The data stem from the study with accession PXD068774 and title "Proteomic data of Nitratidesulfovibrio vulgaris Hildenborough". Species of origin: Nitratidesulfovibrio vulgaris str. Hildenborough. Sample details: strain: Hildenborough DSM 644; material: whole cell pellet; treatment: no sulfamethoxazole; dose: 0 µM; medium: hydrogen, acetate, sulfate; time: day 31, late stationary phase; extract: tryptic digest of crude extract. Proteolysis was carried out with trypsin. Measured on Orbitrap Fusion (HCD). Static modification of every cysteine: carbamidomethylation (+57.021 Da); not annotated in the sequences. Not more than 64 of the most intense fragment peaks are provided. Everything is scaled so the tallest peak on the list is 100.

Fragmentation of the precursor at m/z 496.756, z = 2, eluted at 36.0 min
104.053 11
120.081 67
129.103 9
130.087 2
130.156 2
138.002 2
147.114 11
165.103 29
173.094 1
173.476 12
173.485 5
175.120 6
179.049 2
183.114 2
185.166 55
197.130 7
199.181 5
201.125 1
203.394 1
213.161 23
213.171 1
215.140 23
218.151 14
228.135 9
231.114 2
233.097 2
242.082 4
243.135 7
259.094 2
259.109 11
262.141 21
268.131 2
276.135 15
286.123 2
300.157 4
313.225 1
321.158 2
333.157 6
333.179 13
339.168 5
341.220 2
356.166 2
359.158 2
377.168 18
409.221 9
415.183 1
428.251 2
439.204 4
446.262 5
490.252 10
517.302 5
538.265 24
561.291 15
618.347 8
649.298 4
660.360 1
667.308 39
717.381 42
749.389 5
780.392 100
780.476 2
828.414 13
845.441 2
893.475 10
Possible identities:
- FQGVAIDDK (confidence 0.99)
Mods: none
Calculated monoisotopic mass: 991.4975 Da
Explained intensity: 36%
Cleavages seen: 8 of 8
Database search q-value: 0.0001
Source protein: DNA-directed RNA polymerase subunit beta' (rpoC, Q727C6)
Location: 1231-1239
Taxon: Nitratidesulfovibrio vulgaris
Ion assignments: 147.114 (y(1)), 262.141 (y(2)), 377.168 (y(3)), 490.252 (y(4)), 561.291 (y(5)), 660.360 (y(6)), 717.381 (y(7)), 845.441 (y(8)), 276.135 (b(2)), 333.157 (b(3)), 129.103 (y(1)-18), 130.087 (y(1)-17), 359.158 (y(3)-18), 828.414 (y(8)-17), 259.109 (b(2)-17), 228.135 (internal-GVA), 300.157 (internal-AID), 341.220 (internal-GVAI), 415.183 (internal-AIDD), 120.081 (immonium F)
Probable co-eluting peptide: VIIEEAYR/2 at m/z 496.77, with 175.120 (y(1)), 213.161 (b(2)), 409.221 (y(3)), 538.265 (y(4)), 667.308 (y(5)), 780.392 (y(6)), 893.475 (y(7))